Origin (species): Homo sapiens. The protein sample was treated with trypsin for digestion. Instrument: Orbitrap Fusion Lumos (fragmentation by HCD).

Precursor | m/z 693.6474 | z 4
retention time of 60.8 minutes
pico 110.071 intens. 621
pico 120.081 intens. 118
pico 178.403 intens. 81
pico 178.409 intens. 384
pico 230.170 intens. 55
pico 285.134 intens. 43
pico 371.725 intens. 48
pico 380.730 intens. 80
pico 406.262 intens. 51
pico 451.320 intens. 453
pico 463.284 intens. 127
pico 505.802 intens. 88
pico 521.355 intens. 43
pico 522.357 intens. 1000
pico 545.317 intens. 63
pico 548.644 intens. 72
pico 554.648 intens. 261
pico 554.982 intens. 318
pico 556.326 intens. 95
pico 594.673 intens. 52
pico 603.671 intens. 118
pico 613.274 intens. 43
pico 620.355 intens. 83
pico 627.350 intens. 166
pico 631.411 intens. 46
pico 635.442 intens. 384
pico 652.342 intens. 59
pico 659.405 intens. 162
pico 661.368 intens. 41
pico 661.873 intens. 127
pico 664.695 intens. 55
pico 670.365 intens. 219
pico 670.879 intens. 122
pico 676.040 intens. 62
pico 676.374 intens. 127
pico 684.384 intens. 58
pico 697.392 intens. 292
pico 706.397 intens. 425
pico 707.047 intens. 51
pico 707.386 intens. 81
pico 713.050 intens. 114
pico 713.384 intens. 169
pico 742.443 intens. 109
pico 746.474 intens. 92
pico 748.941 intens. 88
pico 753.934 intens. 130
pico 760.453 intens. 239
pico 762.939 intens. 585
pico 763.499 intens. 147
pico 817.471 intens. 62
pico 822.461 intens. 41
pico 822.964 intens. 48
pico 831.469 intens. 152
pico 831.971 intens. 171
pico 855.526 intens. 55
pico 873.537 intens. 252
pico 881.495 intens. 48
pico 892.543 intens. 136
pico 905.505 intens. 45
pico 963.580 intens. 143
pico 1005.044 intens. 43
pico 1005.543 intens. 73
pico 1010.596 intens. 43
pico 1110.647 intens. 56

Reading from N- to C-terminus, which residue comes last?
The residue is lysine (K).

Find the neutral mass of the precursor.
The calculation (m/z − 1.00728) × 4 returns 2770.560 Da.

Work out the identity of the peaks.
  451.320 y1+ +K[+304.2071]
  522.357 y2+ +A
  635.442 y3+ +I
  763.499 y4+ +Q
  892.543 y5+ +E
  963.580 y6+ +A
  1110.647 y7+ +F
  881.495 y13++
  406.262 b1+ +[+304.2071]-T
  463.284 b2+ +G
  659.405 b4+ +PV
  760.453 b5+ +T
  873.537 b6+ +L
  1010.596 b7+ +H
  505.802 b7++
  556.326 b8++ +T
  620.355 b9++ +Q
  670.879 b10++ +T
  706.397 b11++ +A
  762.939 b12++ +I
  831.469 b13++ +H
  554.648 b13+++
  603.671 b14+++ +F
  627.350 b15+++ +A
  1005.044 b16++ +E
  670.365 b16+++
  713.050 b17+++ +Q
  746.474 y4-NH3+
  742.443 b5-H2O+
  855.526 b6-H2O+
  661.873 b10-H2O++
  697.392 b11-H2O++
  753.934 b12-H2O++
  822.461 b13-H2O++
  822.964 b13-NH3++
  631.411 a4+
  285.134 internal HF
  110.071 immonium H
  120.081 immonium F
  554.982 b13+++ 13C
  713.384 b17+++ 13C
  831.971 b13++ 13C
  1005.543 b16++ 13C

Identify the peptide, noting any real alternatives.
[+304.2071]-TGPVTLHTQTAIHFAEQIAK[+304.2071]
How sure: 99%

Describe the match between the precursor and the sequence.
Theoretical m/z = 693.6479, thus error = -0.8 ppm.

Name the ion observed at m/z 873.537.
The peak at m/z 873.537 is assigned to b6+, which represents the first 6 residues (TGPVTL), charge 1+.

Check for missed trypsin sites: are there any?
No site was missed.

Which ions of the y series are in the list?
y1, y2, y3, y4, y5, y6, y7 and y13.